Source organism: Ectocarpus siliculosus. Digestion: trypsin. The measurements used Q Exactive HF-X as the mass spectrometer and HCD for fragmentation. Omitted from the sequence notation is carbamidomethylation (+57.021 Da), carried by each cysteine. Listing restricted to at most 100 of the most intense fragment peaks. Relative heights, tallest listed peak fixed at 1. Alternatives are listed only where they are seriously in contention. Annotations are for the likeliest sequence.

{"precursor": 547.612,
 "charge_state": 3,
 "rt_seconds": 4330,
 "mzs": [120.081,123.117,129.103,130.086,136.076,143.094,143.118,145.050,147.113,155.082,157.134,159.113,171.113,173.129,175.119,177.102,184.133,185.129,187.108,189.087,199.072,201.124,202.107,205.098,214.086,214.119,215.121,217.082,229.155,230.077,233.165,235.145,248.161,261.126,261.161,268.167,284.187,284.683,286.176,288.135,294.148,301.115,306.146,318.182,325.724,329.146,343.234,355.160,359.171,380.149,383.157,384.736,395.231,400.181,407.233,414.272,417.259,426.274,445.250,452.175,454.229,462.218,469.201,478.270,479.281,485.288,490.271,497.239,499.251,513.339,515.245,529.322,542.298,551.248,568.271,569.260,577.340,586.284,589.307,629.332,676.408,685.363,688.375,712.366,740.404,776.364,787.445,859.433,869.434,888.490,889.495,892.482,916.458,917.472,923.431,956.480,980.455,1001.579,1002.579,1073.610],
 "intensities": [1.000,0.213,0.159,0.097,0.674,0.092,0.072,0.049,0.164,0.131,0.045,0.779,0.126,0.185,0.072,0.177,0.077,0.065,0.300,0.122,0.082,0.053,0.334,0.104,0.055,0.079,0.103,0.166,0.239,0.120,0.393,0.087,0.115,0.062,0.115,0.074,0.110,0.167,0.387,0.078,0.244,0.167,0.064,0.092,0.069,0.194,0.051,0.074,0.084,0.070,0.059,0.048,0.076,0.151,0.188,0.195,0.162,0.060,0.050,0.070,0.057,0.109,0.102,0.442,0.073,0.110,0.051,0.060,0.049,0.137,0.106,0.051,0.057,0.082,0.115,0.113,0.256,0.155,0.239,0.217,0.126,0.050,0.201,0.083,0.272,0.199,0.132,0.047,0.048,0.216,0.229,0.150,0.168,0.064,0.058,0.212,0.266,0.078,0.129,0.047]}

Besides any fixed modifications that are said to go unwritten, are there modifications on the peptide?
The answer is yes: oxidation on M14.

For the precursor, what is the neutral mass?
1639.814 Da; that is (m/z − 1.00728) times 3.

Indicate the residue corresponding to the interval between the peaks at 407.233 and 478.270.
Between the peaks lies a gap of 71.037, matching alanine (A), for which the residue mass is 71.037.

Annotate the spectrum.
mz,ion
147.113,y1 +K
294.148,y2 +M[Oxidation]
407.233,y3 +L
478.270,y4 +A
577.340,y5 +V
740.404,y6 +Y
956.480,y8 +SE
187.108,b2 +SV
286.176,b3 +V
515.245,b5 +ND
586.284,b6 +A
129.103,y1-H2O
130.086,y1-NH3
343.234,y3-CH4SO
414.272,y4-CH4SO
513.339,y5-CH4SO
676.408,y6-CH4SO
892.482,y8-CH4SO
268.167,b3-H2O
497.239,b5-H2O
568.271,b6-H2O
569.260,b6-NH3
159.113,a2
301.115,int NDA
329.146,int VND
400.181,int VNDA
136.076,imm. Y

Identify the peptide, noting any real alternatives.
SVVNDAVSEYVALM[Oxidation]K
Est. probability: 99%
Another precursor seems to contribute: IFGFTALTVVGDGKGR (3+), giving y1 175.119, b2 261.161, b3 318.182, y4 417.259, y6 589.307, y7 688.375, y8 787.445, y9 888.490, y10 1001.579